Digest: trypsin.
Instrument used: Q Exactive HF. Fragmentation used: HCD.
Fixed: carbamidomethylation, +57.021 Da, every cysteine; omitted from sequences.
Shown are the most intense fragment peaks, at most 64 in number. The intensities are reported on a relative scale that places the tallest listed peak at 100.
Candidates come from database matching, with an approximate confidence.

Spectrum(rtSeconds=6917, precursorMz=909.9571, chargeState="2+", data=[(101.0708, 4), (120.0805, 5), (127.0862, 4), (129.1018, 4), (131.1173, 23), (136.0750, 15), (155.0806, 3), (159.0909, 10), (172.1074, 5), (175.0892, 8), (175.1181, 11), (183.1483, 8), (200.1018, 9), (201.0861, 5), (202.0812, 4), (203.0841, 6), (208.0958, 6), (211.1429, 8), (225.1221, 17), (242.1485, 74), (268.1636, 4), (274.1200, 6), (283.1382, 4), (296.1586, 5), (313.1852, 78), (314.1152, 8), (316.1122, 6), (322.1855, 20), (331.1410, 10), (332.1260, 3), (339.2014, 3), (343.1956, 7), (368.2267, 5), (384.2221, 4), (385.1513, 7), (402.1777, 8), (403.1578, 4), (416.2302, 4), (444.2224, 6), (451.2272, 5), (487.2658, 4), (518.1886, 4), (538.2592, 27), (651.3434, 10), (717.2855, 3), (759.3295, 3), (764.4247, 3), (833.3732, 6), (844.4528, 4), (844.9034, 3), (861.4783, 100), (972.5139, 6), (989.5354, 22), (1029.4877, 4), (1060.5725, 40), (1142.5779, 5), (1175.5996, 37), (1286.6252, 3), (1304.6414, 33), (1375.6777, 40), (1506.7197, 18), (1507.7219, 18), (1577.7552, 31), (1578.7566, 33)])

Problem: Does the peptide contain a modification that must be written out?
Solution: Modifications to report: none.

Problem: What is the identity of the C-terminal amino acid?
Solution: R = arginine.

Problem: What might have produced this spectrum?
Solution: IQAMAEDAQPLLSEFR (99%)

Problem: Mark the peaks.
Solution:
175.1181 y1
322.1855 y2
451.2272 y3
538.2592 y4
651.3434 y5
764.4247 y6
861.4783 y7
989.5354 y8
1060.5725 y9
1175.5996 y10
1304.6414 y11
1375.6777 y12
1506.7197 y13
1577.7552 y14
242.1485 b2
313.1852 b3
444.2224 b4
759.3295 b7
844.4528 y7-NH3
972.5139 y8-NH3
1286.6252 y11-H2O
844.9034 y15-NH3++
225.1221 b2-NH3
296.1586 b3-NH3
416.2302 a4
172.1074 internal-QA-CO
175.0892 internal-AM-CO
183.1483 internal-PL-CO
200.1018 internal-QA
201.0861 internal-AE
203.0841 internal-AM
211.1429 internal-PL
274.1200 internal-AMA
314.1152 internal-MAE-H2O
316.1122 internal-AED
331.1410 internal-QAM
332.1260 internal-MAE
339.2014 internal-QPL
402.1777 internal-QAMA
101.0708 Imm-Q
120.0805 Imm-F
1507.7219 y13 isotope
1578.7566 y14 isotope

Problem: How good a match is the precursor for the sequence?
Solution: The calculated m/z equals 909.9564; accordingly, the error equals +0.8 ppm.